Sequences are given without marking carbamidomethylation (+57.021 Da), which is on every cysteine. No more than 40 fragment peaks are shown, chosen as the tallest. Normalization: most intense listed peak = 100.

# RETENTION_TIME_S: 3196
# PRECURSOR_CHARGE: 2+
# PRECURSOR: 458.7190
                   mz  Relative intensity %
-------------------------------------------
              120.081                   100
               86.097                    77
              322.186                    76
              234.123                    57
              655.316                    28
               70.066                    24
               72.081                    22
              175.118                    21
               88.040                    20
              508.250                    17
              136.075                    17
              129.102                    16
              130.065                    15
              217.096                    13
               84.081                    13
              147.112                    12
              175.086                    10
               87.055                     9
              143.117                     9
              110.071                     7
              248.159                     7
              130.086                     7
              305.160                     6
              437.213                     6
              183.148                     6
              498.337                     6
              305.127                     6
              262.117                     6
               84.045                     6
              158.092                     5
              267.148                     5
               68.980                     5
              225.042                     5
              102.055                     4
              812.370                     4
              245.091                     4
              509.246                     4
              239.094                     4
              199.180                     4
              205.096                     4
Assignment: NFFADFR, almost certain
Modified residues: none | Monoisotopic mass: 915.4239 Da | Precursor mass error: -0.5 ppm | Intensity explained: 53% | Bond coverage: 5 of 6 | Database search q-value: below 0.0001 | Protein match: DNA topoisomerase I DNA binding eukaryotic-type domain-containing protein (PTTT1_LOCUS7743, A0A8J9S129) | Organism: Phaeodactylum tricornutum | Neutral mass: 915.423 Da | Order taken from the database: N1-F2
Annotated peaks: y1+ at 175.118, y2+ at 322.186, y3+ at 437.213, y4+ at 508.250, y5+ at 655.316, b2+ at 262.117, y1-NH3+ at 158.092, y2-NH3+ at 305.160, b2-NH3+ at 245.091, a1+ at 87.055, a2+ at 234.123, Imm-D at 88.040, Imm-F at 120.081

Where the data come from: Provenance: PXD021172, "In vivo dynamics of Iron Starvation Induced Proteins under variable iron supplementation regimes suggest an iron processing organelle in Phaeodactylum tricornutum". The sample is from Phaeodactylum tricornutum. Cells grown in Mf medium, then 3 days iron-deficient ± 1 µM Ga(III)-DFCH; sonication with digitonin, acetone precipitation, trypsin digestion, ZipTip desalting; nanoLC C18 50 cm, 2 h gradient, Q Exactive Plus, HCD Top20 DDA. Experimental condition: material: cells. Proteins were proteolysed with trypsin. The data come from Q Exactive Plus.